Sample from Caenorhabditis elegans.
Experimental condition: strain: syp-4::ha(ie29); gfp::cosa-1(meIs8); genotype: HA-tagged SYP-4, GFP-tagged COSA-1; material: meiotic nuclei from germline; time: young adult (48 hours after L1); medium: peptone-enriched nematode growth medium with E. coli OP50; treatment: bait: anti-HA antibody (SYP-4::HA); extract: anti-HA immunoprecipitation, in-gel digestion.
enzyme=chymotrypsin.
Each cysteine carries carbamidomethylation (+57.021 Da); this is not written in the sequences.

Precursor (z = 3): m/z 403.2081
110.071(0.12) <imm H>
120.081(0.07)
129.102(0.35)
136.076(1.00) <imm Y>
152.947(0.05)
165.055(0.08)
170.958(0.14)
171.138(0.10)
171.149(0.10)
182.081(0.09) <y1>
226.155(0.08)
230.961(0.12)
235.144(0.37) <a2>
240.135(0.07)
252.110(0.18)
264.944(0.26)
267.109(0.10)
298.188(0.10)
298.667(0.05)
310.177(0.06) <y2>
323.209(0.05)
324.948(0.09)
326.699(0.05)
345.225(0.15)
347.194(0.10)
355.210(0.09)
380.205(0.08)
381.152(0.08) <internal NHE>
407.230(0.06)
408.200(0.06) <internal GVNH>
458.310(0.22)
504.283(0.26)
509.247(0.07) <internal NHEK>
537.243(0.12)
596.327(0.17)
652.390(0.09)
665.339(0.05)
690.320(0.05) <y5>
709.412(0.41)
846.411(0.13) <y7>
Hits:
1. YVVGVNHEKY	90%
Modified residues: none
Formula: C56H82N14O16
Bond coverage: 4 of 9
Measured neutral mass: 1206.602 Da
Termini: one end was not made by the enzyme
Stretches of unproven order: Y1-V3, G4-V5, N6-E8